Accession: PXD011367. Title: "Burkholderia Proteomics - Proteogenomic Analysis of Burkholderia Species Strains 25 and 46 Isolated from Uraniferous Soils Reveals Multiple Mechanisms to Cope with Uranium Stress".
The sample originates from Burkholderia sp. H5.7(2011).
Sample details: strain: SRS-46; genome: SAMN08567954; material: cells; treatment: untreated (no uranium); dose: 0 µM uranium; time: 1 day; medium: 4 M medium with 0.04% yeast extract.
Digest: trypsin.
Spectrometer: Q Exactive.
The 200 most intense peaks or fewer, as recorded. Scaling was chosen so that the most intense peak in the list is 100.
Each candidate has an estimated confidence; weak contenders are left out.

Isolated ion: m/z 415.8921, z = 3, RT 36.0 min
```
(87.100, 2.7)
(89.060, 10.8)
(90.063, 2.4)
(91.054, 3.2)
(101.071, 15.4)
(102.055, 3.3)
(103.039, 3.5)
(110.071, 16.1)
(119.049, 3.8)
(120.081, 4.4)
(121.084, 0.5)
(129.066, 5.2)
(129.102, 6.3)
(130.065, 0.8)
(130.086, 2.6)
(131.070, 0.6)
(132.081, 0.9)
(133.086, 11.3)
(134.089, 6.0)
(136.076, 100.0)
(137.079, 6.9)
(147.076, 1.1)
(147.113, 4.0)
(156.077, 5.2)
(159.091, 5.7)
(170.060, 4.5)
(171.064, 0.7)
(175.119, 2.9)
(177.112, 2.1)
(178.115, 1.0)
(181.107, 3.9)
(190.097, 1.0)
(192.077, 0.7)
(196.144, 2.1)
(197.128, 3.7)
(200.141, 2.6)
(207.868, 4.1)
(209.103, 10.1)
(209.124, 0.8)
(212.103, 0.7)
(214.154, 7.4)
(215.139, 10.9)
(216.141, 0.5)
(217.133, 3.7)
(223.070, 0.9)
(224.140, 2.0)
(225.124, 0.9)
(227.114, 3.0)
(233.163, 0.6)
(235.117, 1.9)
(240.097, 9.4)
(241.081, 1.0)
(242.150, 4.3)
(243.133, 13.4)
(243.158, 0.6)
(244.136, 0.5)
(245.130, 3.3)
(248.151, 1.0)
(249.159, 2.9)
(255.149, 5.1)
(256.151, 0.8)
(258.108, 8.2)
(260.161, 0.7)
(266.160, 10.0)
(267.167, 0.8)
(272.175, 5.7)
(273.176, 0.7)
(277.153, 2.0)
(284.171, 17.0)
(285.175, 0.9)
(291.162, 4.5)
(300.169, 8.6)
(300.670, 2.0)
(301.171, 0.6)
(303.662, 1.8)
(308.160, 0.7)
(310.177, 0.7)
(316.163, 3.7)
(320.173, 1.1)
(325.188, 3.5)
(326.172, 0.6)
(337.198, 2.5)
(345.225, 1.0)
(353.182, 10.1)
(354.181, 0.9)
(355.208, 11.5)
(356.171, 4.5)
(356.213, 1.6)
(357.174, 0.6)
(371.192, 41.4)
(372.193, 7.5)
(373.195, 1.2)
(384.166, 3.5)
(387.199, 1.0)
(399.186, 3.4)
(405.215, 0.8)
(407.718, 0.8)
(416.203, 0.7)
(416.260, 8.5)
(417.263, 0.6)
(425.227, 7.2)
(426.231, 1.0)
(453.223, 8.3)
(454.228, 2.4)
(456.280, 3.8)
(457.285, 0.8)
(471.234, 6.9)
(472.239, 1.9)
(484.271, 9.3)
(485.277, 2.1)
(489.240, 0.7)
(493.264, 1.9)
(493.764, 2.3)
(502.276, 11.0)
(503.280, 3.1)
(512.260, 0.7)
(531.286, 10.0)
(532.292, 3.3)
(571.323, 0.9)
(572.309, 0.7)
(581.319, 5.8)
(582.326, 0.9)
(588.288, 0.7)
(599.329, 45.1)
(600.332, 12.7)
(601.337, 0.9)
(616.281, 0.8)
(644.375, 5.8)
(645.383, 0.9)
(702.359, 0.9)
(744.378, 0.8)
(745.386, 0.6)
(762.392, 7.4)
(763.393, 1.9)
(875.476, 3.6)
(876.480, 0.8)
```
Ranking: {"IEQLYPFAHK": "confident"}
PTMs: none
Calculated monoisotopic mass: 1244.6554 Da
Error: -0.7 ppm
Explained intensity: 70%
Bond coverage: 8 of 9
Neutral mass: 1244.654 Da
Annotated peaks: Q immonium at 101.071 | E immonium at 102.055 | H immonium at 110.071 | F immonium at 120.081 | F immonium+i at 121.084 | y1-H2O at 129.102 | y1-NH3 at 130.086 | Y immonium at 136.076 | Y immonium+i at 137.079 | y1 at 147.113 | int. AH-CO at 181.107 | int. AH at 209.103 | int. QL-CO at 214.154 | a2 at 215.139 | a2+i at 216.141 | int. PF-CO at 217.133 | b2-H2O at 225.124 | int. EQ-H2O at 240.097 | int. QL at 242.150 | b2 at 243.133 | b2+i at 244.136 | int. PF at 245.130 | int. LY-CO at 249.159 | int. EQ at 258.108 | y2-H2O at 266.160 | y2-H2O+i at 267.167 | int. LY at 277.153 | y2 at 284.171 | y2+i at 285.175 | y5(2+) at 300.169 | y5(2+)+i at 300.670 | y5(2+)+2i at 301.171 | int. PFA at 316.163 | y3-H2O at 337.198 | b3-H2O at 353.182 | y3 at 355.208 | int. FAH at 356.171 | y3+i at 356.213 | int. FAH+i at 357.174 | b3 at 371.192 | b3+i at 372.193 | b3+2i at 373.195 | int. QLY at 405.215 | int. PFAH at 453.223 | int. PFAH+i at 454.228 | a4 at 456.280 | a4+i at 457.285 | b4 at 484.271 | b4+i at 485.277 | y4 at 502.276 | y4+i at 503.280 | y5 at 599.329 | y5+i at 600.332 | y5+2i at 601.337 | y6 at 762.392 | y6+i at 763.393 | y7 at 875.476 | y7+i at 876.480